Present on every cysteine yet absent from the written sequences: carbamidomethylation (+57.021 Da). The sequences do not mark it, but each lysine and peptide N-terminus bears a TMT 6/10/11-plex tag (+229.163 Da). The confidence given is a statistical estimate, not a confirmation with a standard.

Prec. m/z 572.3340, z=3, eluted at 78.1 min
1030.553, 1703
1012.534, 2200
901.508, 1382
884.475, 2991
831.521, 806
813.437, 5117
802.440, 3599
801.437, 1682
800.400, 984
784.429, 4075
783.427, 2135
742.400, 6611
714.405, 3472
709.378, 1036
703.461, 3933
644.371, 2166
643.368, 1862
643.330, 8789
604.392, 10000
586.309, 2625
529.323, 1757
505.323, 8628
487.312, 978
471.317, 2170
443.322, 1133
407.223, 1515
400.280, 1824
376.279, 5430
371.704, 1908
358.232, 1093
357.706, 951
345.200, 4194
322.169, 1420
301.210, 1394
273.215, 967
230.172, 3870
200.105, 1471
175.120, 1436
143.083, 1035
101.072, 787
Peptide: DP(ox)QGVAAQVVEK, likely
Neutral mass: 1713.980 Da
Peaks accounted for:
y1: 376.279
y2: 505.323
y3: 604.392
y4: 703.461
y5: 831.521
b1: 345.200
b3: 586.309
b4: 643.330
b5: 742.400
b6: 813.437
b7: 884.475
b8: 1012.534
y2-H2O: 487.312
a5: 714.405
int(AA): 143.083
int(AQ): 200.105
immonium Q: 101.072
intact tag: 230.172

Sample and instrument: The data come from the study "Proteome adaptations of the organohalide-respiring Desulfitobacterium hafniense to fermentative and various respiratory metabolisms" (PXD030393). The sample was prepared from Desulfitobacterium hafniense DCB-2. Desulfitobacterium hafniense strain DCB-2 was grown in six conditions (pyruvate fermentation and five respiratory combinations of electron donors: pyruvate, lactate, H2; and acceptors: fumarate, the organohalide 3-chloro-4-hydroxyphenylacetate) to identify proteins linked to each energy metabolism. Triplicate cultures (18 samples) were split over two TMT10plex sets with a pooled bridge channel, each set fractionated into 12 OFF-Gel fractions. Sample details: strain: DCB-2; material: cells; extract: OFF-Gel peptide fraction; fraction: 01. Enzyme used for proteolysis: trypsin. Tandem mass spectra were obtained on Orbitrap Fusion Lumos by means of HCD fragmentation.